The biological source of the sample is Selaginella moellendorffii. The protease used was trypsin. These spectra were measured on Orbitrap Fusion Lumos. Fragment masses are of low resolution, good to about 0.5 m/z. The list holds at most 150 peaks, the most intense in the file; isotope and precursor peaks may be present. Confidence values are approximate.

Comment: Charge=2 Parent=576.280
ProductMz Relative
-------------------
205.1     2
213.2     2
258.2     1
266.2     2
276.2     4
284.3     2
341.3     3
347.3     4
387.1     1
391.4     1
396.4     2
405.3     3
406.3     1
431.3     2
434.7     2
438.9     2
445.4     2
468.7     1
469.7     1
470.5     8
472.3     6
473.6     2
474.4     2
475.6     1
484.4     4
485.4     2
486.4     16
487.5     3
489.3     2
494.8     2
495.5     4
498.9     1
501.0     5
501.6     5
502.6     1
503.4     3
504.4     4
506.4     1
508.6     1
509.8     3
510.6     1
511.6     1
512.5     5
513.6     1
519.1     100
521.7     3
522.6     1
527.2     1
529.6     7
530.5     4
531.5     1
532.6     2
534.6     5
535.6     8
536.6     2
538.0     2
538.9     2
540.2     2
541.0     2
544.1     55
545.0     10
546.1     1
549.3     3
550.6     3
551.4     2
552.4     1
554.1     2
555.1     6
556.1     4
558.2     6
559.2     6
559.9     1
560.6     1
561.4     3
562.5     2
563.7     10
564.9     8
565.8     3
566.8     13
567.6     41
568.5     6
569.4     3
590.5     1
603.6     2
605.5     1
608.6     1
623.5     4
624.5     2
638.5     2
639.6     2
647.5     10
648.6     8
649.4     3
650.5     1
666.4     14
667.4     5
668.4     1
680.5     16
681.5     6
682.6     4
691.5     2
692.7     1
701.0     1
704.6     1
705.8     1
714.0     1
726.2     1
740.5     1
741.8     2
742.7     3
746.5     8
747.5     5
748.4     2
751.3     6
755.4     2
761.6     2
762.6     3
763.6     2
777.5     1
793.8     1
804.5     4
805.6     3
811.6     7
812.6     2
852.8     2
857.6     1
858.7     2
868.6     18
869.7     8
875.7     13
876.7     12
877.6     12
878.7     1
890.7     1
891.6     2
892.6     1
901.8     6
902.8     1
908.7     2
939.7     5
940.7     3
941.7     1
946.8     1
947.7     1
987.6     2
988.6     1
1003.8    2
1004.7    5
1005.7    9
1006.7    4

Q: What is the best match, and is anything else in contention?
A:
1. DPAGMGHPIEK	firm, 99%

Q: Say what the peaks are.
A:
mz,ion
486.4,y4
623.5,y5
680.5,y6
811.6,y7
868.6,y8
939.7,y9
519.1,y10(2+)
341.3,b4
472.3,b5
666.4,b7
1005.7,b10
567.6,p-18(2+)
487.5,y4+i
624.5,y5+i
667.4,b7+i
681.5,y6+i
812.6,y7+i
869.7,y8+i
940.7,y9+i
1006.7,b10+i

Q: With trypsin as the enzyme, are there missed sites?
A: Zero missed sites.

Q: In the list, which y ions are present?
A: y4, y5, y6, y7, y8, y9 and y10.

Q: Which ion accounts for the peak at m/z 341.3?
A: The peak at m/z 341.3 comes from b4, that is, the first 4 residues (DPAG), charge 1+.

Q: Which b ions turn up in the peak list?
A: b4, b5, b7 and b10.